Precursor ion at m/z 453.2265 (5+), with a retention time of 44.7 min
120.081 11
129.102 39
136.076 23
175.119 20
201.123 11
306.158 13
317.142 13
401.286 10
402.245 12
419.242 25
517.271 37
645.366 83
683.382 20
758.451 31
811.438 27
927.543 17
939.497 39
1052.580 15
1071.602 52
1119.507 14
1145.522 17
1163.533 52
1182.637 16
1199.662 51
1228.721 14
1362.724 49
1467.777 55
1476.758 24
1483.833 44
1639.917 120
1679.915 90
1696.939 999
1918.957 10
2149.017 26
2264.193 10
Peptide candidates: {"LDDGHTFNYQTRHEFLLR": 0.90}
Modifications: none; Formula: C101H148N30O30; Precursor mass error: -0.7 ppm; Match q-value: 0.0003; From protein: Neutral alpha-glucosidase AB (GANAB, F1N6Y1); Protein positions: 868-885; Taxon: Bos taurus; Observed mass: 2261.096 Da
Peak assignments: imm F (120.081), imm Y (136.076), y1 (175.119), a2 (201.123), y3 (401.286), y8 (1071.602), y9-17 (1182.637), y9 (1199.662), y10 (1362.724), y11 (1476.758), y15 (1918.957), y17 (2149.017)

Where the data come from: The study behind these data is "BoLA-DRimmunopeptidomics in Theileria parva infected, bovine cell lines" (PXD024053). Species: Bos taurus. Which protease was used? None; the peptides were measured undigested.